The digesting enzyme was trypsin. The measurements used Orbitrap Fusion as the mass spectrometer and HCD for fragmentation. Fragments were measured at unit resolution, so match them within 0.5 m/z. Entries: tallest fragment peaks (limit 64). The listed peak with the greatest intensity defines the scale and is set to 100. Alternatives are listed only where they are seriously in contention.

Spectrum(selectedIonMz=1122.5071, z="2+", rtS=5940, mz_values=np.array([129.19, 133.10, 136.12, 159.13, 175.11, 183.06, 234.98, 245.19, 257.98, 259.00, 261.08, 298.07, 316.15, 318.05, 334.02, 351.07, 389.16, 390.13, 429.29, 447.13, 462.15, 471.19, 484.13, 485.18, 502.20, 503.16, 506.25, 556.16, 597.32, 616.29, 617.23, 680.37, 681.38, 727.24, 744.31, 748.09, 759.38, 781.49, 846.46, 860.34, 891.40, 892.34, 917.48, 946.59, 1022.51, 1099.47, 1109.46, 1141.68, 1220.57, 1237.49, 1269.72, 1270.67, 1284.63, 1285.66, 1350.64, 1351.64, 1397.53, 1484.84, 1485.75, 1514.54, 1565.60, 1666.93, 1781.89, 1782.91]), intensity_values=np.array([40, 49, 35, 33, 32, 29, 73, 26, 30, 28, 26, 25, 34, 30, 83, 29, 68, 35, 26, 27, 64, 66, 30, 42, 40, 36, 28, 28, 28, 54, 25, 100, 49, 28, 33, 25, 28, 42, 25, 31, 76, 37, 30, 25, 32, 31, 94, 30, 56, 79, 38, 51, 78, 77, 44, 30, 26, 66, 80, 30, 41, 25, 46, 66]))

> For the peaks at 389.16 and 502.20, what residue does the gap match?
A gap of 113.04 fits leucine or isoleucine (L/I), residue mass 113.08.

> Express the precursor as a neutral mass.
The neutral mass is 2243.000 Da, from (m/z − 1.00728) × 2.

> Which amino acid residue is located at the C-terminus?
Lysine (K)

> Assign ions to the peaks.
389.16 y4; 502.20 y5 +L; 616.29 y6 +N; 744.31 y7 +Q; 891.40 y8 +F; 1022.51 y9 +M; 1109.46 y10 +S; 1237.49 y11 +Q; 1350.64 y12 +L; 1565.60 y14 +SQ; 1666.93 y15 +T; 318.05 b3 +GME; 447.13 b4 +E; 484.13 y5-H2O; 727.24 y7-NH3; 748.09 b7-H2O; 617.23 y6 13C; 892.34 y8 13C; 1351.64 y12 13C

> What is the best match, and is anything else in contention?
{"GMEEMTSQLQSMFQNLGGQK": 0.99}

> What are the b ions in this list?
b3 and b4.